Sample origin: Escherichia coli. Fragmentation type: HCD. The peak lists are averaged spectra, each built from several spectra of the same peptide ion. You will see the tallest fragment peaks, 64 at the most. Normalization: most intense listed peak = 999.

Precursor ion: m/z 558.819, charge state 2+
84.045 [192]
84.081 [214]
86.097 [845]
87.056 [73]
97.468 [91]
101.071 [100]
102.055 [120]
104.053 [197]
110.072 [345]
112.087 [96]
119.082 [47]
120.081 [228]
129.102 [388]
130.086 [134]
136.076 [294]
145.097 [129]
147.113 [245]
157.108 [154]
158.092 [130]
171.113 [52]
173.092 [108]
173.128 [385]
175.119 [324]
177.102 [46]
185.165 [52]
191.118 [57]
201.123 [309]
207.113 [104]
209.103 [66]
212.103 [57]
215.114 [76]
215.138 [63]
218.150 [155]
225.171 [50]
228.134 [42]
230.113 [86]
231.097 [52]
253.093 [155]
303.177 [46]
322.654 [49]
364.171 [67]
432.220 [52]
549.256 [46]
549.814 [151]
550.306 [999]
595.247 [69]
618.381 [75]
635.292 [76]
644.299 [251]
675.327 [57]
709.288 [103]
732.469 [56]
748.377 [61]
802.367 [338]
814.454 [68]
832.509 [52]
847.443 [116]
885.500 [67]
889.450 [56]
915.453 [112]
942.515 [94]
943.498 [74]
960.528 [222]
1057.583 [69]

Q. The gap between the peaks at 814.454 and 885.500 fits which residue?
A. The gap equals 71.046 and corresponds to alanine (A), which has a residue mass of 71.037.

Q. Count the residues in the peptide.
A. Length: 11 residues.

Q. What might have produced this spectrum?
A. RLVIMGGSAGR, 99%

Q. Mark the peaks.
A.
175.119: y(1)
303.177: y(3)
635.292: y(7)
748.377: y(8)
847.443: y(9)
960.528: y(10)
814.454: b(8)
885.500: b(9)
942.515: b(10)
157.108: y(1)-H2O
158.092: y(1)-NH3
215.114: y(2)-NH3
943.498: y(10)-NH3
549.814: p-H2O++
550.306: p-NH3++
86.097: immonium L/I
104.053: immonium M
112.087: immonium R-NH3

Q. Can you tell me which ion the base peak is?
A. That's p-NH3++ at m/z 550.306, in other words the whole peptide after loss of ammonia.